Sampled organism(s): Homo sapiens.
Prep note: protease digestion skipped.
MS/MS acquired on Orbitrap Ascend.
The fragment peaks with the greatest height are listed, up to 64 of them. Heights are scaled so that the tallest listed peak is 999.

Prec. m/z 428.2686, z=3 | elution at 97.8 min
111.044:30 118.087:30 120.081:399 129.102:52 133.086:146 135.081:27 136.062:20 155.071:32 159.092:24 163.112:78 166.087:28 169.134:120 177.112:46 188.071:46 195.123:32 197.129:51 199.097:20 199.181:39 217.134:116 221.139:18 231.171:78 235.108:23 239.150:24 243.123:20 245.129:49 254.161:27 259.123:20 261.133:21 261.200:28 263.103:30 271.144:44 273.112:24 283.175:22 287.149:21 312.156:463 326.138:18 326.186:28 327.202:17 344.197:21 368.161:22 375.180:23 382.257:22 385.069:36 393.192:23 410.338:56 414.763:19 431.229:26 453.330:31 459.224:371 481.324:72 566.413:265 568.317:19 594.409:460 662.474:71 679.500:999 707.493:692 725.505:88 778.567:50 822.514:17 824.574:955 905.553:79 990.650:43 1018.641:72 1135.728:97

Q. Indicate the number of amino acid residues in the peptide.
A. 11 residues.

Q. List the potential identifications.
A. FPVDPRKVLIV (prob. 95%)

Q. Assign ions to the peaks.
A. 118.087 is y1+, 120.081 is immonium F, 217.134 is a2+, 231.171 is y2+, 245.129 is b2+, 312.156 is internal PVD, 326.186 is b3-H2O+, 344.197 is b3+, 382.257 is internal PRK, 431.229 is a4+, 459.224 is b4+, 481.324 is internal PRKV, 594.409 is internal PRKVL, 707.493 is internal PRKVLI, 824.574 is y7+, 1135.728 is y10+